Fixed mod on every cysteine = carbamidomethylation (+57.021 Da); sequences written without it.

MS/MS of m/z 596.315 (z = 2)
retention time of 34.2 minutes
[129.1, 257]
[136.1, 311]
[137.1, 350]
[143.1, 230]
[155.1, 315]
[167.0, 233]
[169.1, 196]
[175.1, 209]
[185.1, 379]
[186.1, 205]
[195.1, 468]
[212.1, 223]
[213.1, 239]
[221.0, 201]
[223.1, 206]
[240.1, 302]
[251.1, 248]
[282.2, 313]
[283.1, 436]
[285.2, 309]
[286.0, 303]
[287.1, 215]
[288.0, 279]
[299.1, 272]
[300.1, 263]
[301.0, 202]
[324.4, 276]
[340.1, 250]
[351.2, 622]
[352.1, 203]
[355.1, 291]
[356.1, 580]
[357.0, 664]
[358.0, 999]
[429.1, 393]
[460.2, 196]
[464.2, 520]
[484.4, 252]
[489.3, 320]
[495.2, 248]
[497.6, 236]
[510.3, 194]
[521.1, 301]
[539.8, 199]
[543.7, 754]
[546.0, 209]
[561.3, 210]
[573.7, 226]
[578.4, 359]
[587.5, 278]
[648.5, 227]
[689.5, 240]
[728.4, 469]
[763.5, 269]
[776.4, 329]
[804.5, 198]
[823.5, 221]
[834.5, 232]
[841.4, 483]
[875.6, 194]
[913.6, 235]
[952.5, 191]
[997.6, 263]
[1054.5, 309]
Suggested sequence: HGYAPSDLPVK(+8), 0.99
Formula: C48[13C]6H82N12[15N]2O16; Theoretical neutral mass: 1190.6175 Da; Intensity explained: 34%; Bonds covered: 7 of 10; Species: Homo sapiens; Residues the ladder does not order: P5-D7, P9-V10
Peak identities:
imm. Y 136.1
y1-H2O 137.1
y1 155.1
a2 167.0
b2 195.1
b3-H2O 340.1
y3 351.2
y3 iso1 352.1
b3 358.0
b4 429.1
y4 464.2
y5-H2O 561.3
prec-H2O++ 587.5
y7 763.5
y8 834.5
b8 841.4
y9 997.6
y10 1054.5

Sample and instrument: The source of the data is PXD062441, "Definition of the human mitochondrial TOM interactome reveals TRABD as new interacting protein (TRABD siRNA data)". Species sampled: Homo sapiens. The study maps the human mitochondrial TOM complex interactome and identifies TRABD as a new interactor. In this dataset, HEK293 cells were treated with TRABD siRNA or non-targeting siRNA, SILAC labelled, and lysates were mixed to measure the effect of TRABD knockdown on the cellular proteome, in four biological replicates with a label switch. SILAC-labelled HEK293 Flp-In T-REx cells, siRNA knockdown for 72 h, equal lysate amounts mixed, urea lysis, reduction/alkylation, tryptic in-solution digestion; Vanquish Neo UHPLC coupled to Orbitrap Ascend Tribrid. Sample details: strain: HEK293 Flp-In T-REx; material: whole cell lysate; medium: SILAC DMEM high glucose with 10% dialyzed FBS; time: 72 h after siRNA transfection; silac mix: TRABD siRNA versus non-targeting siRNA. Enzymatic digestion was performed using trypsin. Acquisition details: instrument Orbitrap Ascend, fragmentation HCD. Fragment tolerance: 0.5 m/z.